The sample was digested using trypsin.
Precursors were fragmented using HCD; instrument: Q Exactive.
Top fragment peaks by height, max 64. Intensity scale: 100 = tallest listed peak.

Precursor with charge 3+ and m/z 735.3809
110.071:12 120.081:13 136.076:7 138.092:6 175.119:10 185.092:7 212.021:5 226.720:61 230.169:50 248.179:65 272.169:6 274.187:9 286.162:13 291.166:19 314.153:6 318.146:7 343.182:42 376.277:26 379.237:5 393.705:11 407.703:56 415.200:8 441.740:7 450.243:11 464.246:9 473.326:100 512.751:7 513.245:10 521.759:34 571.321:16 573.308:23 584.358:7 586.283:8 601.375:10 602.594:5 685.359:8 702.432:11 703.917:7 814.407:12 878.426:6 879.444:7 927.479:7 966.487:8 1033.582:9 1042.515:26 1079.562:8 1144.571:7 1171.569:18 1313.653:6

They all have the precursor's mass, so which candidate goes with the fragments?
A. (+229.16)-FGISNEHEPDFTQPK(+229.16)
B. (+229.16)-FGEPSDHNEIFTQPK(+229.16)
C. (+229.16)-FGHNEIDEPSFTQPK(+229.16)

Choice C, (+229.16)-FGHNEIDEPSFTQPK(+229.16).

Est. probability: 0.99
Marked peaks: immonium H (110.071) | immonium F (120.081) | int PS (185.092) | intact tag (230.169) | b3 2+ (286.162) | b4 2+ (343.182) | y1 (376.277) | b5 2+ (407.703) | b6 2+ (464.246) | y2 (473.326) | b7-H2O 2+ (512.751) | b7-NH3 2+ (513.245) | b7 2+ (521.759) | b3 (571.321) | y8-NH3 2+ (573.308) | y3-NH3 (584.358) | b8 2+ (586.283) | y3 (601.375) | b4 (685.359) | y4 (702.432) | b5 (814.407) | b6 (927.479) | y7 (1033.582) | b7 (1042.515) | b8 (1171.569)